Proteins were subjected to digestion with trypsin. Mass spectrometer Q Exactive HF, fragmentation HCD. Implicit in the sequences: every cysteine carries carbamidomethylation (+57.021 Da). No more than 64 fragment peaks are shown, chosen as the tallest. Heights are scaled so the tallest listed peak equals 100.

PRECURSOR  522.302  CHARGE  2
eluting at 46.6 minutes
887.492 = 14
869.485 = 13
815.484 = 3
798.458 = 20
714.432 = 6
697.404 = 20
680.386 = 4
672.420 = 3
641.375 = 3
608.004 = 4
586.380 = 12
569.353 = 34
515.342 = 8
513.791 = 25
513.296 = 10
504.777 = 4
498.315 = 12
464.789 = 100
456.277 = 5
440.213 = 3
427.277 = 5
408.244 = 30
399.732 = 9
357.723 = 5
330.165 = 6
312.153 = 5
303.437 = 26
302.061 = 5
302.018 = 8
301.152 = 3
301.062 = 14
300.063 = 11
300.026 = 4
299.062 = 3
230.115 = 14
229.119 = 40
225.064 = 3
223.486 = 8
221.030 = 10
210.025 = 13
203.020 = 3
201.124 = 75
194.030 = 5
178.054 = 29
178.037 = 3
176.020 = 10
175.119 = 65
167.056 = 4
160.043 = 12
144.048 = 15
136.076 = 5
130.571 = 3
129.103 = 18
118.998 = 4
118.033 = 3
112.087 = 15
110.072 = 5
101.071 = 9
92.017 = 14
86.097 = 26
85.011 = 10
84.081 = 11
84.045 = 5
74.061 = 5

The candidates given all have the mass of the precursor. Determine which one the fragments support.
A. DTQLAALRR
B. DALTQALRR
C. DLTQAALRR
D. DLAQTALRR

C
Matched b and y ions per candidate: 5 for A, 4 for B, 11 for C and 7 for D.

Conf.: 99%
Peaks accounted for: 175.119 = y1, 515.342 = y4, 586.380 = y5, 714.432 = y6, 357.723 = y6^2, 815.484 = y7, 408.244 = y7^2, 464.789 = y8^2, 229.119 = b2, 330.165 = b3, 869.485 = b8, 427.277 = y3-NH3, 498.315 = y4-NH3, 569.353 = y5-NH3, 798.458 = y7-NH3, 399.732 = y7-NH3^2, 456.277 = y8-NH3^2, 312.153 = b3-H2O, 440.213 = b4-H2O, 201.124 = a2, 513.296 = p-H2O^2, 513.791 = p-NH3^2, 230.115 = internal TQ, 301.152 = internal TQA, 74.061 = immonium T, 84.045 = immonium Q-NH3, 86.097 = immonium L/I, 101.071 = immonium Q, 112.087 = immonium R-NH3